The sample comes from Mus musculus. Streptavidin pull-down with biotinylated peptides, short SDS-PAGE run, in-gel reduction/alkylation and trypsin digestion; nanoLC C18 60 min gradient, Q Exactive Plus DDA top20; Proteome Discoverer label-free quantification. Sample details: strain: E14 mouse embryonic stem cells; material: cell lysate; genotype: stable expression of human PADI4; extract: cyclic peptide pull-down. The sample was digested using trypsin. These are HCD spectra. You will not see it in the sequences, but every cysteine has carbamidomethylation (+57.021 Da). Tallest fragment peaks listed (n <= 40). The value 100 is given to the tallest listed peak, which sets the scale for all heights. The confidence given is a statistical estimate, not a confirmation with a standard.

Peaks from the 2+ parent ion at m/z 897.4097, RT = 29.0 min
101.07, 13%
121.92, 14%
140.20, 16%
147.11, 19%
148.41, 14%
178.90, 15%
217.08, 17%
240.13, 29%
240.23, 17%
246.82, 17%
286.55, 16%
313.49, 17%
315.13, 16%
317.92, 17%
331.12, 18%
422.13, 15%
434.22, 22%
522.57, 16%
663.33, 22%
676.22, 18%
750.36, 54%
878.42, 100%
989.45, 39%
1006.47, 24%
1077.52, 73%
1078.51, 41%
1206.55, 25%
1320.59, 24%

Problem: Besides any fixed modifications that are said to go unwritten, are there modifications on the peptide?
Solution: No modification to report.

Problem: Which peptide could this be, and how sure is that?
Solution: GSISENEAQGASTQDTAK
Est. probability: 99%

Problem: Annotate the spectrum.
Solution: immonium Q (101.07); y1 (147.11); internal-SE (217.08); b3-H2O (240.13); internal-NEA (315.13); y4 (434.22); y6 (663.33); y7 (750.36); y9 (878.42); y10-NH3 (989.45); y10 (1006.47); y11 (1077.52); y12 (1206.55); y13 (1320.59)

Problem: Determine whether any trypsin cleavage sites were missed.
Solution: Missed cleavages: none.

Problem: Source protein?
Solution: Centromere-associated protein E (Cenpe, Q6RT24), residues 1251 to 1268.

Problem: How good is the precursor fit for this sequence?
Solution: That is an error of -1.5 ppm, since the calculated m/z is 897.4110.